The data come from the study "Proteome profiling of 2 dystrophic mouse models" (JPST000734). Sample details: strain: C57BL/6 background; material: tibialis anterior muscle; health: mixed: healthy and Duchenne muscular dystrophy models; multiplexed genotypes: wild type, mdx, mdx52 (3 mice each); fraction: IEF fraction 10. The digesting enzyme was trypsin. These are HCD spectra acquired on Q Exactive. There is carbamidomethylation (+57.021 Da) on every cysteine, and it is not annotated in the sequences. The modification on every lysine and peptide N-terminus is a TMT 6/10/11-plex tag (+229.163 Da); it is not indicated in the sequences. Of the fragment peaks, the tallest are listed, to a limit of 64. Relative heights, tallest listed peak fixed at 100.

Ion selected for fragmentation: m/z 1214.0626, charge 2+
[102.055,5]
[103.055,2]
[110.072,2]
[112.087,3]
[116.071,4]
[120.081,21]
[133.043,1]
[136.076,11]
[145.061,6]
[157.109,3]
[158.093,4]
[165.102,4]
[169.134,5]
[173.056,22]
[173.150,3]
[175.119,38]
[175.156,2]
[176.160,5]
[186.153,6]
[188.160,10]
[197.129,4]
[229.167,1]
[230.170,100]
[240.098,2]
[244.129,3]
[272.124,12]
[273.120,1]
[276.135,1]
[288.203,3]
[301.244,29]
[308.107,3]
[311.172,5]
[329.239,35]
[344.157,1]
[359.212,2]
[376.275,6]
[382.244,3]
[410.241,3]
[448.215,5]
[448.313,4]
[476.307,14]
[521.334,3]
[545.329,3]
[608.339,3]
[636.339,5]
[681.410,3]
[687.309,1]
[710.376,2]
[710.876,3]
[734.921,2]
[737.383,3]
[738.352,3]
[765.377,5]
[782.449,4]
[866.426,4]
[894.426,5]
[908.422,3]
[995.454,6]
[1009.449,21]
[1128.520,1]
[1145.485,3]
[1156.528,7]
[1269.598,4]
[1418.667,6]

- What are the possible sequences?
  VFCEEDFLYSGFQQSADR
P(correct): 99%

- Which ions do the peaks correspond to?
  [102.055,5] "imm. E"
[103.055,2] "n/a"
[110.072,2] "n/a"
[112.087,3] "imm. R-17"
[116.071,4] "n/a"
[120.081,21] "imm. F"
[133.043,1] "imm. C(cam)"
[136.076,11] "imm. Y"
[145.061,6] "int SG"
[157.109,3] "y1-18"
[158.093,4] "y1-17"
[165.102,4] "n/a"
[169.134,5] "n/a"
[173.056,22] "n/a"
[173.150,3] "n/a"
[175.119,38] "y1"
[175.156,2] "n/a"
[176.160,5] "n/a"
[186.153,6] "n/a"
[188.160,10] "n/a"
[197.129,4] "n/a"
[229.167,1] "n/a"
[230.170,100] "tag ion"
[240.098,2] "n/a"
[244.129,3] "n/a"
[272.124,12] "n/a"
[273.120,1] "y2-17"
[276.135,1] "int FQ"
[288.203,3] "n/a"
[301.244,29] "a1"
[308.107,3] "int FC"
[311.172,5] "n/a"
[329.239,35] "b1"
[344.157,1] "y3-17"
[359.212,2] "n/a"
[376.275,6] "n/a"
[382.244,3] "n/a"
[410.241,3] "n/a"
[448.215,5] "y4"
[448.313,4] "a2"
[476.307,14] "b2"
[521.334,3] "n/a"
[545.329,3] "n/a"
[608.339,3] "a3"
[636.339,5] "b3"
[681.410,3] "n/a"
[687.309,1] "y6-17"
[710.376,2] "n/a"
[710.876,3] "n/a"
[734.921,2] "n/a"
[737.383,3] "a4"
[738.352,3] "n/a"
[765.377,5] "b4"
[782.449,4] "n/a"
[866.426,4] "a5"
[894.426,5] "b5"
[908.422,3] "y8"
[995.454,6] "y9"
[1009.449,21] "b6"
[1128.520,1] "a7"
[1145.485,3] "n/a"
[1156.528,7] "b7"
[1269.598,4] "b8"
[1418.667,6] "y12"

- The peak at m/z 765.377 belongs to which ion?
  Peak at m/z 765.377, assigned b4: the first 4 residues (VFCE), charge 1+.

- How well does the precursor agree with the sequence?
  From the calculated m/z, 1214.0599, an error of +2.3 ppm follows.

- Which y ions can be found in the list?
  y1, y4, y8, y9 and y12.